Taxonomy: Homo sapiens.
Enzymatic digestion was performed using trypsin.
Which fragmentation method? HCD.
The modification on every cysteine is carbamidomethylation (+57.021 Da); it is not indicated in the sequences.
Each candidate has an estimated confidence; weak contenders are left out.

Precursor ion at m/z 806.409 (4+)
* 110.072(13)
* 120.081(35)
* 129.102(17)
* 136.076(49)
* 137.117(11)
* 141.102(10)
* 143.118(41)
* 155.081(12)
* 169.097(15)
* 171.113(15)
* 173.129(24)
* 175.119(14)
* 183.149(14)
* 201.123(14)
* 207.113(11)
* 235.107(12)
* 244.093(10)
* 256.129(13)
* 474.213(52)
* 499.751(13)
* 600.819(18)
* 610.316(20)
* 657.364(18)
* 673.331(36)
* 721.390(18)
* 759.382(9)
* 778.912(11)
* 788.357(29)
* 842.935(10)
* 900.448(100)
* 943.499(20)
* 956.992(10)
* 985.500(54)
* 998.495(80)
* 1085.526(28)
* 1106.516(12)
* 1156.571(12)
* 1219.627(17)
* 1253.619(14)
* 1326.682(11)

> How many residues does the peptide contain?
Length: 28 residues.

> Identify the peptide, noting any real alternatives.
MARDPQRFVVIQNEDLGPASPLDSTFYR
Probability correct: 99%
Could also be: none

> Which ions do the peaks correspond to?
b15^2+ (900.45) | y8 (998.50) | b17^2+ (985.50) | b4 (474.21) | Y immonium (136.08) | int. LG-CO (143.12) | y5 (673.33) | F immonium (120.08) | y6 (788.36) | y9 (1085.53) | b11^2+ (657.36) | b12^2+ (721.39) | b10^2+ (600.82) | int. PA (169.10) | int. LG (171.11) | y1 (175.12) | y11 (1253.62) | int. PAS (256.13) | y8^2+ (499.75) | int. GP (155.08) | y10 (1156.57) | y23^2+ (1326.68) | int. NE (244.09) | int. PA-CO (141.10) | b16^2+ (956.99) | b14^2+ (842.94)